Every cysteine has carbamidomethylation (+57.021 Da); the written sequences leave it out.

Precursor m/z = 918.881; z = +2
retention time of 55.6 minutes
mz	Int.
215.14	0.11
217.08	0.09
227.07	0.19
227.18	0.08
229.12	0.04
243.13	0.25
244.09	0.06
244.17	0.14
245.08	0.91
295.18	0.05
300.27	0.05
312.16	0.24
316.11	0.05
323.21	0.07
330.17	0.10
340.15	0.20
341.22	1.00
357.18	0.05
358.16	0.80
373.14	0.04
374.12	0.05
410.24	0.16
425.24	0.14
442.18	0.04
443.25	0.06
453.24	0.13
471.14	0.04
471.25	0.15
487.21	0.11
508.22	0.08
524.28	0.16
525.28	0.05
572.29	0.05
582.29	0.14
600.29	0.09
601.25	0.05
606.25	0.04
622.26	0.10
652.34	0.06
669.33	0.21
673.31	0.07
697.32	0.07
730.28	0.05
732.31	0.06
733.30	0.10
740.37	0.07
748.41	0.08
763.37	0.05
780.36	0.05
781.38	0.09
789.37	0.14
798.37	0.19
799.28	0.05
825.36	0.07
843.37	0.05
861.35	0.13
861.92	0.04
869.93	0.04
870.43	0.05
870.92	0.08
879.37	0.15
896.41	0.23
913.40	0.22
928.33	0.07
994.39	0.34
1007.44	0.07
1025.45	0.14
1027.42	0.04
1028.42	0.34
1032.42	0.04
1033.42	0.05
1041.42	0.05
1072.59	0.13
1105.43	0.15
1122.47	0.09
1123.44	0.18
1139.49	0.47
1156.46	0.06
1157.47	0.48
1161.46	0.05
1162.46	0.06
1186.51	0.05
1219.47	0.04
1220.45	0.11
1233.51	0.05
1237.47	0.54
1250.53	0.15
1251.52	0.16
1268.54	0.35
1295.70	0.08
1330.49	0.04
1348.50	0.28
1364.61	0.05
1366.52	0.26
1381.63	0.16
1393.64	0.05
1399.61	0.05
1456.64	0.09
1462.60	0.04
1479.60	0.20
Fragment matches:
215.14,internal-LE-CO
217.08,a2
227.07,b2-H2O
227.18,internal-IL
229.12,internal-DI
243.13,internal-LE
244.09,internal-EN
244.17,y2
245.08,b2
323.21,y3-H2O
330.17,a3
340.15,b3-H2O
341.22,y3
357.18,internal-LEN
358.16,b3
373.14,internal-ENE
374.12,internal-EDE
410.24,y4-H3PO4
443.25,a4
453.24,b4-H2O
471.25,b4
508.22,y4
524.28,y5-H3PO4
572.29,a5
600.29,b5
622.26,y5
652.34,y6-H3PO4
732.31,y6-H2O
733.30,y6-NH3
781.38,y7-H3PO4
825.36,b7-H2O
843.37,b7
861.35,y7-H2O
879.37,y7
896.41,y8-H3PO4
994.39,y8
1025.45,y9-H3PO4
1123.44,y9
1139.49,y10-H3PO4
1219.47,y10-H2O
1220.45,y10-NH3
1237.47,y10
1268.54,y11-H3PO4
1348.50,y11-H2O
1366.52,y11
1381.63,y12-H3PO4
1479.60,y12
Candidate: EDILENEDEQNS[Phospho]PPK
Probability: 0.99
Chemical formula: C72H114N19O35P | Bond coverage: 11 of 14 | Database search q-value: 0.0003 | Protein match: Sister chromatid cohesion protein PDS5 homolog B (PDS5B, Q9NTI5) | Protein positions: 1272-1286 | Observed mass: 1835.747 Da | Stretches of unproven order: E1-D2, E9-Q10, P14-K15

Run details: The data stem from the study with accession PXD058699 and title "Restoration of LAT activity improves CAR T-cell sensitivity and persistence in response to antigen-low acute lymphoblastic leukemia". Sample: Homo sapiens. The sample: strain: Jurkat (CD22BBz CAR clone) co-incubated with NALM6; material: cells; time: 15 min co-incubation; extract: phosphopeptides (TiO2 and Fe-NTA enrichment); fraction: high pH fraction 5. The digest was prepared with trypsin. Spectra from Q Exactive HF-X, fragmentation method HCD.